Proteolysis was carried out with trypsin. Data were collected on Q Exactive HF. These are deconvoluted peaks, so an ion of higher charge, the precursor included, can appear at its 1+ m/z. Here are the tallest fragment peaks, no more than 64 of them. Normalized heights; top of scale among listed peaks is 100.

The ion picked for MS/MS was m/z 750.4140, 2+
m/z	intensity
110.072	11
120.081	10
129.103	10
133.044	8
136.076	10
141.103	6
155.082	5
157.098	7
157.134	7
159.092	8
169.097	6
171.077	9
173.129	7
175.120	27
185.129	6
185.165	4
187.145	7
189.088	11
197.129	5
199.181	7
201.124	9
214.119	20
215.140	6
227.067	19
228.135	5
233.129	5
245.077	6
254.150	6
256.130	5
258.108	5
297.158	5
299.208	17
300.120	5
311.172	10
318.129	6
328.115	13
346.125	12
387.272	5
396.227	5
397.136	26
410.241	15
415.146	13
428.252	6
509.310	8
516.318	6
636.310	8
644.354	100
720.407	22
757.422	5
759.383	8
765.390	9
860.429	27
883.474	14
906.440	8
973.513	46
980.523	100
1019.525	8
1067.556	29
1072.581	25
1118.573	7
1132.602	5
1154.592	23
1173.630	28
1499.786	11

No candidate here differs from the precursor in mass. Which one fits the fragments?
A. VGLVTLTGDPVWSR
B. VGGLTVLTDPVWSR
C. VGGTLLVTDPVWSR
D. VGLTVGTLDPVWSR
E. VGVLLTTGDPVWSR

Candidate B.

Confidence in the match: confident
Fragment matches: a2 129.103; b2 157.098; W immonium 159.092; y1 175.120; b3 214.119; int(GGL) 228.135; b5-H2O 410.241; b5 428.252; b6-H2O 509.310; y5 644.354; y6 759.383; y7 860.429; y8 973.513; y9 1072.581; y10 1173.630